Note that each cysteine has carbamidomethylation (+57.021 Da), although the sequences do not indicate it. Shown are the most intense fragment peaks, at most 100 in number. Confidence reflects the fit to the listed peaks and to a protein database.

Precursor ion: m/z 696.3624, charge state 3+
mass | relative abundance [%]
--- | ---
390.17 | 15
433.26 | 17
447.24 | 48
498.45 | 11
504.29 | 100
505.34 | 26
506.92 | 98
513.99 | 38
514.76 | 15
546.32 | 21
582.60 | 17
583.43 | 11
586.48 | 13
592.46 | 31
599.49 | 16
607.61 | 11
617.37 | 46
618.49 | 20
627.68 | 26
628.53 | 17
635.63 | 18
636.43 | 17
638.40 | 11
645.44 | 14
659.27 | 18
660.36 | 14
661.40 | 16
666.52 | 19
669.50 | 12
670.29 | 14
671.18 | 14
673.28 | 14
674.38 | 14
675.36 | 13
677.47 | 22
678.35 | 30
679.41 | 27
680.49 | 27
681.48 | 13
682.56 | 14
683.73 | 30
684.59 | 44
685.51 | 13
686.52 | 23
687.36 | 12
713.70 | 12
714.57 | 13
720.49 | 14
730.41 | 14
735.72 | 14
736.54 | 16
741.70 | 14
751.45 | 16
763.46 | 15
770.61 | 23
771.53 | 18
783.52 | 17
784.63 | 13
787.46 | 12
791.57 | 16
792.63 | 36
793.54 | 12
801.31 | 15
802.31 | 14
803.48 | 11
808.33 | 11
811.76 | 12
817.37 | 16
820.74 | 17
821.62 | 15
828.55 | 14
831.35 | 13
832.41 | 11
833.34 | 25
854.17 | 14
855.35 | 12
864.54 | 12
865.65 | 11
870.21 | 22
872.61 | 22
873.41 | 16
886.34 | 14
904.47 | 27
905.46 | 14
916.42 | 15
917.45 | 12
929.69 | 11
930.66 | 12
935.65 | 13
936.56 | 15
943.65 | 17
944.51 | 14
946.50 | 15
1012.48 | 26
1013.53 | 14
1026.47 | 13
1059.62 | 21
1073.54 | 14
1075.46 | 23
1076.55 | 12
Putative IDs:
  TVAAM[Dioxidation]DVLAPGIGEIIGGSQR, fairly confident
Mods: dioxidation on M5
Formula: C88H151N25O31S
Error: -3.6 ppm
Explained intensity: 25%
Bonds covered: 10 of 20
Peak identities:
mz,ion
390.17,y3
447.24,y4
504.29,y5
505.34,y5 13C
586.48,b12++
592.46,y12++
617.37,y6
618.49,y6 13C
684.59,y14++
730.41,y7
791.57,y16++
792.63,b16++
833.34,b8
904.47,b9
905.46,b9 13C
916.42,y9

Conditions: Digestion enzyme: trypsin. Measured on LTQ Orbitrap Velos. Fragment masses are of low resolution, good to about 0.5 m/z.